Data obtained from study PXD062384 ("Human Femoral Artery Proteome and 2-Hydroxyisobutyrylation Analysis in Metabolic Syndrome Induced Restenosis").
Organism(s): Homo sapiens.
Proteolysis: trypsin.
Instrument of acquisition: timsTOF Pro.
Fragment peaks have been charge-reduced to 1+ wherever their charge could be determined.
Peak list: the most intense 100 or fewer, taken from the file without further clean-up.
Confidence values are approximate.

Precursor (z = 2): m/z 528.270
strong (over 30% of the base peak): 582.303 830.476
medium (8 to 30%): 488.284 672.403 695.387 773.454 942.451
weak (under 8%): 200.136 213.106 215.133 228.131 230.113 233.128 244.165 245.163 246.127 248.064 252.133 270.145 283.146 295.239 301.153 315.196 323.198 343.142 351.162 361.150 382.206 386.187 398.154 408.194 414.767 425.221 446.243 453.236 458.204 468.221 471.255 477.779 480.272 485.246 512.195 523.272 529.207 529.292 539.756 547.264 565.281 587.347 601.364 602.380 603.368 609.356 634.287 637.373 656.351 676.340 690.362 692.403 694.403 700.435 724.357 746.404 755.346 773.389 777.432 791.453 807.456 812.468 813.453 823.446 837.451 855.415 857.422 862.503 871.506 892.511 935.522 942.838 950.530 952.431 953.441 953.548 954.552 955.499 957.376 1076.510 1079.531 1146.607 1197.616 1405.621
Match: LSC(+57.02)IPYFR - 99%
Modifications: carbamidomethylation on C3
Calculated monoisotopic mass: 1054.5270 Da
Intensity explained: 44%
Bond coverage: 5 of 7
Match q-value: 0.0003
Protein match: Phosphoglucomutase-like protein 5 (PGM5, Q15124)
Protein positions: 322-329
Taxon: Homo sapiens
Cleavage: one end was not made by the enzyme
Order not fixed by the main ion series: Y6-R8
What each peak is: 283.146 y4-NH3++, 343.142 b3-H2O, 361.150 b3, 408.194 internal-PYF, 458.204 internal-SC(+57.02)IP, 468.221 y3-NH3, 485.246 y3, 565.281 y4-NH3, 582.303 y4, 695.387 y5, 855.415 y6, 942.451 y7